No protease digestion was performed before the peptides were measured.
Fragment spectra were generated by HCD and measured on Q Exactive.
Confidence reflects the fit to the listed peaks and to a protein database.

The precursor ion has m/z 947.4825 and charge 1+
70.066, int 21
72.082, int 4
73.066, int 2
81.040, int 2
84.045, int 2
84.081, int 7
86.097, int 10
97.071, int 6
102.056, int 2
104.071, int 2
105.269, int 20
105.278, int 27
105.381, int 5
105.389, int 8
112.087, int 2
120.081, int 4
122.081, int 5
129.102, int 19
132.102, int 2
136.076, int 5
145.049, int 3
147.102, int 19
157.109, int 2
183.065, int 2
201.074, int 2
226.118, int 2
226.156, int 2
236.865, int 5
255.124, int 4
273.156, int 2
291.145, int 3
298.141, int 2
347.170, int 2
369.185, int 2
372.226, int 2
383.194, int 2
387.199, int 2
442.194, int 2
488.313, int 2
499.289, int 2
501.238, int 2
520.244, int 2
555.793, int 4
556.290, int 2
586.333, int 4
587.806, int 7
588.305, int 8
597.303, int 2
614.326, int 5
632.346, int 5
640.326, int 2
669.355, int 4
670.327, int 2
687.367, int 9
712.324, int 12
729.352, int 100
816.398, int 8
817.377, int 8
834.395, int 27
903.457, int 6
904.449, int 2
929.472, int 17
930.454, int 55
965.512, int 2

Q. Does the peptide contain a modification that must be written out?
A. No.

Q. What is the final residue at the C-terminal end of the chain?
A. Leucine or isoleucine, i.e. L/I.

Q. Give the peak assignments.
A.
132.102 → y_1
387.199 → b_3
501.238 → b_4
614.326 → b_5
729.352 → b_6
816.398 → b_7
597.303 → b_5-NH3
712.324 → b_6-NH3
586.333 → a_5
929.472 → parent-H2O
930.454 → parent-NH3
84.045 → immonium E-H2O
86.097 → immonium L/I
102.056 → immonium E
112.087 → immonium R-NH3

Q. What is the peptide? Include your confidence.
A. RETNLDSL
P(correct): 98%

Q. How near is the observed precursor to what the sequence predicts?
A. The error is +3.4 ppm, given a calculated m/z of 947.4793.

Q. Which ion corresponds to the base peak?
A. Peak at m/z 729.352, assigned b_6: the first 6 residues (RETNLD), charge 1+.

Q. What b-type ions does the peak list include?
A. b3, b4, b5, b6 and b7.